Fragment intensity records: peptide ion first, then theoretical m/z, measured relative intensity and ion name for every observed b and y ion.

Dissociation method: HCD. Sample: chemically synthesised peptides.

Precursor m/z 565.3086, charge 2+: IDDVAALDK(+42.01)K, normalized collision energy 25
147.113 3 y1
229.118 26 b2
317.218 12 y2
344.145 48 b3
432.245 16 y3
443.214 16 b4
451.253 1 y8^2+
514.251 9 b5
545.329 23 y4
585.288 7 b6
616.366 50 y5
687.404 100 y6
698.372 3 b7
786.472 14 y7
813.399 1 b8
901.499 45 y8
1016.526 29 y9

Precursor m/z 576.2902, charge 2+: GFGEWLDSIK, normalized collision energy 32
147.113 19 y1
205.097 63 b2
260.197 8 y2
262.119 38 b3
347.229 31 y3
381.213 7 y6^2+
391.161 8 b4
462.256 38 y4
547.779 3 y9^2+
575.340 38 y5
577.241 4 b5
761.419 66 y6
890.462 13 y7
947.483 100 y8

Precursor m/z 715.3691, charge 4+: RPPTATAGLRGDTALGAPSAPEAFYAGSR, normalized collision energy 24
319.172 3 y3
390.210 4 y4
493.607 2 b15^3+
499.241 40 y9^2+
512.615 7 b16^3+
534.759 4 y10^2+
536.294 4 b17^3+
553.273 7 y5
597.323 1 b12^2+
626.801 29 y12^2+
683.365 12 b14^2+
700.341 8 y6
739.907 8 b15^2+
768.418 29 b16^2+
771.378 7 y7
803.937 100 b17^2+
895.979 6 b19^2+
900.421 3 y8
931.498 35 b20^2+
997.474 37 y9
1068.511 2 y10
1080.064 2 b23^2+
1155.543 3 y11
1252.596 5 y12
1254.628 1 y26^2+

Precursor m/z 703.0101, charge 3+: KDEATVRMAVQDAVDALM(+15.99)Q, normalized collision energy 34
147.076 78 y1
244.129 13 b2
294.112 30 y2
373.172 4 b3
407.196 3 y3
444.209 4 b4
501.755 4 b9^2+
551.290 14 b10^2+
615.319 16 b11^2+
644.325 7 b6
672.832 46 b12^2+
708.351 67 b13^2+
757.885 27 b14^2+
800.426 7 b7
815.399 100 b15^2+
850.917 66 b16^2+
907.459 16 b17^2+
931.467 4 b8
1002.504 7 b9
1101.572 10 b10